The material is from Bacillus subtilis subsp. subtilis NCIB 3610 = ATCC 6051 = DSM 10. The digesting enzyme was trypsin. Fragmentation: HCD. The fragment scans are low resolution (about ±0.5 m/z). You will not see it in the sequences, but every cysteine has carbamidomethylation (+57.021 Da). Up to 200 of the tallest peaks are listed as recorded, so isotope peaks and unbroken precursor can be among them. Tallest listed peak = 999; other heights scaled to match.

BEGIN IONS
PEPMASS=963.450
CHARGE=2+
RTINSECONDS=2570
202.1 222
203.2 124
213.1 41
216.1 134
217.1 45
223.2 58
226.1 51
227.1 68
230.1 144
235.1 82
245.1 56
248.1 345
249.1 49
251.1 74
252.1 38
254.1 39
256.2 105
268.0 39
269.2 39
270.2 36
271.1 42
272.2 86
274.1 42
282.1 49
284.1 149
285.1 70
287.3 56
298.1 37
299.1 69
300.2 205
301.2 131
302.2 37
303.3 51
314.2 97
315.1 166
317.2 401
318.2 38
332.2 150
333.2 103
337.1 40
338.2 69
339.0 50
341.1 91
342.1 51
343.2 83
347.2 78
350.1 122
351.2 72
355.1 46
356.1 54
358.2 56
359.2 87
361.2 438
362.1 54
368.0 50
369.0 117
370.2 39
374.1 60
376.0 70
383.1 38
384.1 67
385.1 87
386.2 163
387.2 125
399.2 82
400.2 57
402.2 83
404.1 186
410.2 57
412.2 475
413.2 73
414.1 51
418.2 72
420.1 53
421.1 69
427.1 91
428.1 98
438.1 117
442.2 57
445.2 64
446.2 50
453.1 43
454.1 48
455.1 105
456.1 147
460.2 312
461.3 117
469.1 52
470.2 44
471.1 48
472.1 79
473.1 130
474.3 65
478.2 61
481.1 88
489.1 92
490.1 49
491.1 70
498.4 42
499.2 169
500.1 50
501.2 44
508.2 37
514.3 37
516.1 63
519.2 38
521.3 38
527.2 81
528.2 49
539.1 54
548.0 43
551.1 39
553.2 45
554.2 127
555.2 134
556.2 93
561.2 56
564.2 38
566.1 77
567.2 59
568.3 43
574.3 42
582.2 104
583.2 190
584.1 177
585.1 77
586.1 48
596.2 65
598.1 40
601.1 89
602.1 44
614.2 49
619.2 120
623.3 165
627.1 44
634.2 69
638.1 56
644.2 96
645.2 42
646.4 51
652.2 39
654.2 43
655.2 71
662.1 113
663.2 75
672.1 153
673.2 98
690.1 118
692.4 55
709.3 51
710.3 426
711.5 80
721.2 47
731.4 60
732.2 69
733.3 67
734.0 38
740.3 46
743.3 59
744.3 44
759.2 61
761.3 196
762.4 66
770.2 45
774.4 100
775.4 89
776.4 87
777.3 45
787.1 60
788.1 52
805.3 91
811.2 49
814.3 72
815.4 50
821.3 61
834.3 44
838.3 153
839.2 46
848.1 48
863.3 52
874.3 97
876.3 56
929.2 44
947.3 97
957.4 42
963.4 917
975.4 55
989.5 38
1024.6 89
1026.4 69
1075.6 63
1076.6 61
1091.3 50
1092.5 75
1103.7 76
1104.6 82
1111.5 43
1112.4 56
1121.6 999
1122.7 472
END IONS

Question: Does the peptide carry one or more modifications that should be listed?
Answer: No modifications to list.

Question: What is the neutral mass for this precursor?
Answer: Take the m/z, subtract 1.00728, multiply what remains by 2, and you get 1924.885 Da.

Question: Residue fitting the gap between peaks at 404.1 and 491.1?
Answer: The spacing of 87.0 matches serine (S), whose residue mass is 87.0.

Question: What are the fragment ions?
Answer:
248.1: y2 +TK
361.2: y3 +L
460.2: y4 +V
623.3: y5 +Y
710.3: y6 +S
838.3: y7 +Q
1024.6: y8 +W
1121.6: y9 +P
202.1: b2 +SN
317.2: b3 +D
404.1: b4 +S
491.1: b5 +S
619.2: b6 +Q
690.1: b7 +A
805.3: b8 +D
230.1: y2-H2O
692.4: y6-H2O
386.2: b4-H2O
473.1: b5-H2O
362.1: y3+i
461.3: y4+i
711.5: y6+i
839.2: y7+i
1122.7: y9+i

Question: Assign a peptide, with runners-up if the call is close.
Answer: {"SNDSSQADPWQSYVLTK": 0.99}

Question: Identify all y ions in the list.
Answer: y2, y3, y4, y5, y6, y7, y8 and y9.